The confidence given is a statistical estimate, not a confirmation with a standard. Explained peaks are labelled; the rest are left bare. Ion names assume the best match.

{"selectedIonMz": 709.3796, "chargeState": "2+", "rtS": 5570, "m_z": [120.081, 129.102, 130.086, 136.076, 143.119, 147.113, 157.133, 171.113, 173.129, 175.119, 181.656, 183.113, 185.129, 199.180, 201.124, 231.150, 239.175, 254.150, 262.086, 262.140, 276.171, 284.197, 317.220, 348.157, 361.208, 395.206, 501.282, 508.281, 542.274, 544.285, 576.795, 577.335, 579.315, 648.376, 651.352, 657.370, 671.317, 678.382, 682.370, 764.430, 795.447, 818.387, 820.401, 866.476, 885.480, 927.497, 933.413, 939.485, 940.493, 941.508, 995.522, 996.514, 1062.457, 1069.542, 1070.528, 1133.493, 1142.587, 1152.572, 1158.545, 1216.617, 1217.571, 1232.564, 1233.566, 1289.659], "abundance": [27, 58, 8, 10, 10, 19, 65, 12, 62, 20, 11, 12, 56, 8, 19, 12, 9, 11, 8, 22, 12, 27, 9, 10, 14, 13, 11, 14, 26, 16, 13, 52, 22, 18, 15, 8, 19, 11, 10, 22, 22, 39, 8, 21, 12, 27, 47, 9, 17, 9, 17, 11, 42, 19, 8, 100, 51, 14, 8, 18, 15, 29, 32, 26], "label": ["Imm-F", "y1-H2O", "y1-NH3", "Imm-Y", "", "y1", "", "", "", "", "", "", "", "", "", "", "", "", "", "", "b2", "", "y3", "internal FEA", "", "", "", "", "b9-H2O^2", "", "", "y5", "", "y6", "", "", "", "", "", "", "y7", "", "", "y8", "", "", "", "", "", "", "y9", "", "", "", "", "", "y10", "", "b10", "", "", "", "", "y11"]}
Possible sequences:
* KFFEAFAPYGLK (0.99)
PTMs: none; Elemental formula: C72H100N14O16; Theoretical neutral mass: 1416.7442 Da; Error: +0.3 ppm; Matched intensity: 28%; Backbone bonds with an ion: 10 of 11; Source protein: Long-chain-fatty-acid--AMP ligase FadD32 (fadD32, O53580); Species: Mycobacterium tuberculosis; Observed mass: 1416.745 Da; Residues the ladder does not order: P8-Y9
Another precursor seems to contribute: ALVAEDFEFYGR [z=2] - y1 175.119, b2 185.129, b3 284.197, y3 395.206, y5 671.317, y6 818.387, y7 933.413, y8 1062.457, y9 1133.493, y10 1232.564

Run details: The sample was taken from Mycobacterium tuberculosis H37Rv. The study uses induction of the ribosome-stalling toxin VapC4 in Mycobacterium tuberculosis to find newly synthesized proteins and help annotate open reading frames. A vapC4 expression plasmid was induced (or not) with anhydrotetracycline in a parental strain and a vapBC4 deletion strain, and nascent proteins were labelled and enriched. Digestion protease: trypsin. Spectrometer: Orbitrap Eclipse.